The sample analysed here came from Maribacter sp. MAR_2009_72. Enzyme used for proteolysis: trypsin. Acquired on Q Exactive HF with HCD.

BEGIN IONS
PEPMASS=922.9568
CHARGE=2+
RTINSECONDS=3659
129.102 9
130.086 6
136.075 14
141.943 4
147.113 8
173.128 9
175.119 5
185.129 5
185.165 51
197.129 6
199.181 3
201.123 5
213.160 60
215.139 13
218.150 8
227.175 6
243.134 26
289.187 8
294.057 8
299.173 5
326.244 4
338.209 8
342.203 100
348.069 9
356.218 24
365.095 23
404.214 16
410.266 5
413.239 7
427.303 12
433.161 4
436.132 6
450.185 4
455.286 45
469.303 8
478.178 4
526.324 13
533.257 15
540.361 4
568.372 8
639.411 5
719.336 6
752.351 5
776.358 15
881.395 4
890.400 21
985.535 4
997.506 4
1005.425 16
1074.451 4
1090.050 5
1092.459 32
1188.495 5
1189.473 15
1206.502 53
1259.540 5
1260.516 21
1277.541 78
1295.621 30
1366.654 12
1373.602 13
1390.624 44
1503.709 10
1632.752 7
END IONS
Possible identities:
* VIEILANSDNGWEDAAK (prob. 0.99)
Modifications: none | Molecular formula: C80H125N21O29 | Precursor error: +2.1 ppm | Intensity explained: 83% | Cleavages seen: 15 of 16 | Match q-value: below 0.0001 | From protein: Dodecin domain-containing protein (SAMN05192540_1786, A0A1H4N053) | Observed mass: 1843.899 Da | Order not fixed by the main ion series: V1-I2
Peaks accounted for: y1-H2O (129.102), y1-NH3 (130.086), y1 (147.113), LA internal (185.129), a2 (185.165), IL-CO internal (199.181), y2-NH3 (201.123), b2 (213.160), IE-CO internal (215.139), y2 (218.150), IL internal (227.175), IE internal (243.134), y3 (289.187), LAN internal (299.173), IEI-H2O internal (338.209), b3 (342.203), IEI internal (356.218), y4 (404.214), b4 (455.286), IEIL internal (469.303), y5 (533.257), b5 (568.372), b6 (639.411), y6 (719.336), y14 2+ (752.351), y7 (776.358), y8 (890.400), y9 (1005.425), y10-H2O (1074.451), y10 (1092.459), y11-H2O (1188.495), y11-NH3 (1189.473), y11 (1206.502), y12-H2O (1259.540), y12-NH3 (1260.516), y12 (1277.541), b12-NH3 (1295.621), y13-NH3 (1373.602), y13 (1390.624), y14 (1503.709), y15 (1632.752)